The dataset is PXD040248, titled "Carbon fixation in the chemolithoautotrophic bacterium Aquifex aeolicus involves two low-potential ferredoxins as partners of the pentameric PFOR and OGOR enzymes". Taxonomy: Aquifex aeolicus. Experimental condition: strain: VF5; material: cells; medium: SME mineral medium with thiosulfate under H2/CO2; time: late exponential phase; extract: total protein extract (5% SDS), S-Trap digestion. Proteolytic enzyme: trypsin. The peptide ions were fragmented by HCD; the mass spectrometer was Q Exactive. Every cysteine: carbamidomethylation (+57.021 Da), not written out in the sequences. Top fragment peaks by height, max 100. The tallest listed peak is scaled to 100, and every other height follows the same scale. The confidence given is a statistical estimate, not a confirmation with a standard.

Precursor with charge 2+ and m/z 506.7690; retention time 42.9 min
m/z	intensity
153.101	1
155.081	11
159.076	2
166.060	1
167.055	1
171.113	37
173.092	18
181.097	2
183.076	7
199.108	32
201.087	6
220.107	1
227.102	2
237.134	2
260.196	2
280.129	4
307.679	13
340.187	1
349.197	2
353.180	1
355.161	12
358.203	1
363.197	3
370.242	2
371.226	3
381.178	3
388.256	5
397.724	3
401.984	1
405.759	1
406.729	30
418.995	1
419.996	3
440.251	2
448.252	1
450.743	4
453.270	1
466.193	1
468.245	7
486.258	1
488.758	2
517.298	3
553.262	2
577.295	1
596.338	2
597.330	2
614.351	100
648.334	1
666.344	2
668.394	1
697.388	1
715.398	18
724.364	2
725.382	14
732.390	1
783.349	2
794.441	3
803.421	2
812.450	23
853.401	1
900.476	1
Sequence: EAPTPEQLK, very high
PTMs: none
Monoisotopic mass: 1011.5237 Da
Cleavages seen: 6 of 8
Source protein: SoxAX cytochrome complex subunit A (aq_1807, O67673)
Protein positions: 21-29
Precursor neutral mass: 1011.523 Da
Termini: one end was not made by the enzyme
Fragment matches:
- internal PT-CO, 171.113
- a(2), 173.092
- internal PT-H2O, 181.097
- b(2)-H2O, 183.076
- internal PT, 199.108
- b(2), 201.087
- internal PE, 227.102
- y(2), 260.196
- b(3)-H2O, 280.129
- y(5) 2+, 307.679
- y(6)-H2O 2+, 349.197
- internal PEQ, 355.161
- y(6) 2+, 358.203
- y(3)-H2O, 370.242
- y(3)-NH3, 371.226
- b(4)-H2O, 381.178
- y(3), 388.256
- y(7)-H2O 2+, 397.724
- y(7) 2+, 406.729
- internal PEQL, 468.245
- y(4), 517.298
- internal PTPEQ, 553.262
- y(5)-H2O, 596.338
- y(5)-NH3, 597.330
- y(5), 614.351
- internal PTPEQL, 666.344
- y(6)-H2O, 697.388
- y(6), 715.398
- y(7)-H2O, 794.441
- y(7), 812.450